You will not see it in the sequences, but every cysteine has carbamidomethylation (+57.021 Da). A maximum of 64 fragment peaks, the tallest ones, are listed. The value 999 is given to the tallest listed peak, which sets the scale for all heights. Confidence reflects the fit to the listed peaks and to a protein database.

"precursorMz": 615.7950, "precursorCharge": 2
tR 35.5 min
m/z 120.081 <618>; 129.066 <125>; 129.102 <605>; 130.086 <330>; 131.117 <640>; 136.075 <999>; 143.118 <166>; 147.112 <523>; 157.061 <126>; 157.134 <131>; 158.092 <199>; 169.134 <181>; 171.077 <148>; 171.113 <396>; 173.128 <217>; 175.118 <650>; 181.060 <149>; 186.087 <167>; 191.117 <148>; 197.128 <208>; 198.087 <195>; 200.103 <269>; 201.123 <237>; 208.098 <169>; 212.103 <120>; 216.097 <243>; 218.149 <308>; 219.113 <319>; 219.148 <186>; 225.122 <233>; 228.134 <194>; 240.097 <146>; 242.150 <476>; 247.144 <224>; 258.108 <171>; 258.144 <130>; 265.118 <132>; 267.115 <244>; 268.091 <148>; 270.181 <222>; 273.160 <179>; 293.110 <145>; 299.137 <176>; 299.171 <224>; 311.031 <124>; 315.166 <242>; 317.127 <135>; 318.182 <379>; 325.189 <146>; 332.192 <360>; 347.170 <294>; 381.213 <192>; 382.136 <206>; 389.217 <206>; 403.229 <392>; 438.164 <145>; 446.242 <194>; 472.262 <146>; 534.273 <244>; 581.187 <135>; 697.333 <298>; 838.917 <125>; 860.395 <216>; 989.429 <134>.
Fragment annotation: 147.112: y1; 218.149: y2; 332.192: y3; 403.229: y4; 534.273: y5; 860.395: y7; 989.429: y8; 242.150: b2; 129.102: y1-H2O; 130.086: y1-NH3; 201.123: y2-NH3; 315.166: y3-NH3; 225.122: b2-NH3; 317.127: int. MAN; 136.075: imm Y
Candidates:
#1 IQEYYMANAK (99%)
Precursor mass error: +0.3 ppm; Protein match: Flagellar hook-associated protein 1 (flgK, B4EYN0); Protein positions: 522-531; Protein's organism: Proteus mirabilis; Observed mass: 1229.575 Da; Residues the ladder does not order: I1-Q2

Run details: Organisms in this study: Candida albicans and Proteus mirabilis HI4320. Conditions of this sample: strain: HI4320; medium: KBM cell culture medium; treatment: none (unconditioned medium); time: 5 h. Protease for the digest: trypsin. The instrument was Q Exactive HF.